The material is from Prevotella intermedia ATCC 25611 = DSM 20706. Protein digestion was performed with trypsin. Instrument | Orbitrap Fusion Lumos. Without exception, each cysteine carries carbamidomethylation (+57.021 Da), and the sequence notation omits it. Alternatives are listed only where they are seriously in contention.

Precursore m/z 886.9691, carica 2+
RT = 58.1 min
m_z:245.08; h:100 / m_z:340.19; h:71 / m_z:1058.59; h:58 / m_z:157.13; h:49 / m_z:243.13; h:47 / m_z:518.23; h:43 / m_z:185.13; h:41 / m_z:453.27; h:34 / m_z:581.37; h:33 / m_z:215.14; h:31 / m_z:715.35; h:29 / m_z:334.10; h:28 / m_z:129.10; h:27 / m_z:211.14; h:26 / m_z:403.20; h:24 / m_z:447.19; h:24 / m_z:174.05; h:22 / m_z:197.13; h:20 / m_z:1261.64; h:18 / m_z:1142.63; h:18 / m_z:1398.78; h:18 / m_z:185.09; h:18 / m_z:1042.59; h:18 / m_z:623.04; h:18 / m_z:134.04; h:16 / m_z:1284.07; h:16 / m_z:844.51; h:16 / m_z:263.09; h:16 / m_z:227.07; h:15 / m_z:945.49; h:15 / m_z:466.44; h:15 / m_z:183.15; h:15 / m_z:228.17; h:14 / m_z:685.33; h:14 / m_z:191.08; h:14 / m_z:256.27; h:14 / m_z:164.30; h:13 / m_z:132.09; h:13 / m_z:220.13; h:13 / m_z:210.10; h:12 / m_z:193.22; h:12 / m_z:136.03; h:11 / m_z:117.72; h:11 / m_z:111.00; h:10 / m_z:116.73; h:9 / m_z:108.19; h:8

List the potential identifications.
ALW[Dioxidation]DLSVKLPIEIED
Confidence: 0.90

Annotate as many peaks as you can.
| m/z | ion |
|---|---|
| 134.04 | y1+ |
| 157.13 | a2+ |
| 185.13 | b2+ |
| 245.08 | y2-H2O+ |
| 263.09 | y2+ |
| 340.19 | internal PIE |
| 403.20 | b3+ |
| 447.19 | internal LW[Dioxidation]D |
| 453.27 | internal LPIE |
| 518.23 | b4+ |
| 715.35 | y6+ |
| 945.49 | b8+ |
| 1058.59 | b9+ |
| 1142.63 | y10+ |

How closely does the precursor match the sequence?
Computed m/z 886.9695, giving -0.4 ppm error.